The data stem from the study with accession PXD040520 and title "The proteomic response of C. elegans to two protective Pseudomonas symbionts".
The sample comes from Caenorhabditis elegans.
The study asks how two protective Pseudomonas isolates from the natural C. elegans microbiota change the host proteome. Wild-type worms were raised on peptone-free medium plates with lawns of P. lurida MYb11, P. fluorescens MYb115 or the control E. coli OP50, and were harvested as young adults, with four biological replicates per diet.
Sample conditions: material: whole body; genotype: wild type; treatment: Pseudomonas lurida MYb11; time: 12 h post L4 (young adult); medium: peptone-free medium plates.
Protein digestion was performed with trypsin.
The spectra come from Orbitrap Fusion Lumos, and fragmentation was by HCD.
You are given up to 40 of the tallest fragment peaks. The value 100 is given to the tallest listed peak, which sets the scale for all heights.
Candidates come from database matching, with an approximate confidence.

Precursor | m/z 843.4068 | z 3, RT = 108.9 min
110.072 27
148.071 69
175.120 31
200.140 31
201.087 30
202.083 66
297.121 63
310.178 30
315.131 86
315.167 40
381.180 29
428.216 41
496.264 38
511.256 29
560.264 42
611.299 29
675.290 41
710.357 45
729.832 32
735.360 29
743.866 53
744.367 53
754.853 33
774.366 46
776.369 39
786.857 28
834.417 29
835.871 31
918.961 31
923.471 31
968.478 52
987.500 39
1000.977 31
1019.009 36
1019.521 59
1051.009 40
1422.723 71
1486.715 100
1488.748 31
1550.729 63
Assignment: [+42.0106]-ASNLTVNVHPGVYM[+15.9949]NVVDTHM[+15.9949]R
Confidence in the match: strong, 90%
Modified residues: acetylation on the N-terminus, oxidation on M14 and oxidation on M21
Mass error: +1.5 ppm
Intensity explained: 53%
Protein match: Eukaryotic translation initiation factor 3 subunit F (eif-3.F, Q18967)
Observed mass: 2527.199 Da
Residues the ladder does not order: A1-S2, T5-H9, P10-V16, T19-M21
Labelled peaks: y1 at 175.120, y4 at 560.264, y5 at 675.290, y6 at 774.366, y13 at 1550.729, y18^2 at 1051.009, b2 at 201.087, b3 at 315.131, b4 at 428.216, y4-64 at 496.264, y6-64 at 710.357, y8-64 at 923.471, y13-64 at 1486.715, y14-17^2 at 835.871, y18-64^2 at 1019.009, b3-18 at 297.121, b5-18 at 511.256, b6-17 at 611.299, b17-17^2 at 918.961, int. SNL at 315.167, imm. H at 110.072